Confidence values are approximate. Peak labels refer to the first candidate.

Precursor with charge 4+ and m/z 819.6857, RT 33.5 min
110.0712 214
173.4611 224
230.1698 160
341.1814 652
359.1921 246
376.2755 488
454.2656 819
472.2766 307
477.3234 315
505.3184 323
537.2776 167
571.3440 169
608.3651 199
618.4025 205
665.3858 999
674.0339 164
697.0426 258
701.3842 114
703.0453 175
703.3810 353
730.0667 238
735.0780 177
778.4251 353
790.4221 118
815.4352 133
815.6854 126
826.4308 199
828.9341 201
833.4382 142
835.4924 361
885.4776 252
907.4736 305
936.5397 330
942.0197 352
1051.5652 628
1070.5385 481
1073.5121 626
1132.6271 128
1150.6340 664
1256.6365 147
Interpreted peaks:
376.2755: y1 +K(tmt)
505.3184: y2 +E
618.4025: y3 +I
778.4251: y4 +C(cam)
907.4736: y5 +E
1070.5385: y6 +Y
1256.6365: y8 +SV
735.0780: y14 3+
701.3842: b4
1073.5121: b7 +EQD
828.9341: b10 2+ +PK(tmt)E
885.4776: b11 2+ +I
942.0197: b12 2+ +L
674.0339: b13 3+ +H
703.0453: b14 3+ +S
790.4221: b16 3+ +VY
833.4382: b17 3+ +E
815.4352: precursor-NH3 4+
110.0712: imm. H
230.1698: cleaved tag
703.3810: b14 3+ M+1
815.6854: precursor-NH3 4+ M+1
Peptide matches:
#1 (tmt)-EGWVEQDPK(tmt)EILHSVYEC(cam)IEK(tmt) (0.99)
Precursor error: -0.5 ppm
Share of listed intensity explained: 45%
Backbone bonds with an ion: 13 of 20
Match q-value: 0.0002
Residues the ladder does not order: E1-V4, E5-D7, P8-E10

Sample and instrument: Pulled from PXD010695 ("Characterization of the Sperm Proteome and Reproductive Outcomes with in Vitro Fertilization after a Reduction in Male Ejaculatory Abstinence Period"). The sample material stems from Homo sapiens. Proteins were cut into peptides with trypsin. The mass spectrometer used was Orbitrap Fusion, with HCD as the fragmentation method.